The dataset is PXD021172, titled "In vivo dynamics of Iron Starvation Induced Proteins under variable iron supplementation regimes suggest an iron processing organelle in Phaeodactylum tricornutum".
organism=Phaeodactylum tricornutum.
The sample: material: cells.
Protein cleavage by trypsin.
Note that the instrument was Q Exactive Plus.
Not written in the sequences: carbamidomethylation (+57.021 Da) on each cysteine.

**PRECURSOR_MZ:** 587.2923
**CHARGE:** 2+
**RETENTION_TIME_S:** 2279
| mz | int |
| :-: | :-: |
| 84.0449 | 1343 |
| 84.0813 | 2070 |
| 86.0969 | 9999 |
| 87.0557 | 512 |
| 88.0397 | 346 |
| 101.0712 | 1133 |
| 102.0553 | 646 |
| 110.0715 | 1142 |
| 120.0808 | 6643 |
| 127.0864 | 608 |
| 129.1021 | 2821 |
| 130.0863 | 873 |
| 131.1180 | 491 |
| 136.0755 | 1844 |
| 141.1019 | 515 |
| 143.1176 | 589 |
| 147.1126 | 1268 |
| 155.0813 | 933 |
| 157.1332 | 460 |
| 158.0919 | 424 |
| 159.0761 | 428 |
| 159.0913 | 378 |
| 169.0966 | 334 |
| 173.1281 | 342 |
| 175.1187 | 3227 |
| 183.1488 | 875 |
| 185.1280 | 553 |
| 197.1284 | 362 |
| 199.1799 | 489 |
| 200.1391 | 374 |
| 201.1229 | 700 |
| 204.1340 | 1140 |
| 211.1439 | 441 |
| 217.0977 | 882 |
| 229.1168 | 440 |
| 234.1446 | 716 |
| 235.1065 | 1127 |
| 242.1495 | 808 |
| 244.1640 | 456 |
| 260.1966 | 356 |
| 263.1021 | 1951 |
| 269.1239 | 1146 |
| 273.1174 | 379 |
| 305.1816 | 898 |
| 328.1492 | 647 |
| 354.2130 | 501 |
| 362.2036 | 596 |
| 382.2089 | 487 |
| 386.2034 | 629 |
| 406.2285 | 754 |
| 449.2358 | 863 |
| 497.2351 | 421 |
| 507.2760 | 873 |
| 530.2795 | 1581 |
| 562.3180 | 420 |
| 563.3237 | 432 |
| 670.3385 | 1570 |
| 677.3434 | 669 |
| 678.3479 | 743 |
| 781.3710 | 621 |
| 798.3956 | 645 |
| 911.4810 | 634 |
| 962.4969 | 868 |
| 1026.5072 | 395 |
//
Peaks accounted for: 86.0969 = immonium L/I, 120.0808 = immonium F, 129.1021 = y1-18, 84.0813 = immonium K-17, 263.1021 = b2, 136.0755 = immonium Y, 670.3385 = y6, 84.0449 = immonium Q-17, 147.1126 = y1, 101.0712 = immonium Q, 235.1065 = a2, 305.1816 = y3, 130.0863 = y1-17, 507.2760 = y5, 242.1495 = int(LQ), 406.2285 = y4, 234.1446 = y2, 201.1229 = int(DL-28), 798.3956 = y7, 911.4810 = y8, 781.3710 = y7-17, 229.1168 = int(DL), 159.0761 = int(AS), 1026.5072 = y9, 88.0397 = immonium D
Candidate peptides:
- FDLQYTTASK - almost certain
Modified residues: none
Precursor error: -1.1 ppm
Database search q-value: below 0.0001
Observed mass: 1172.570 Da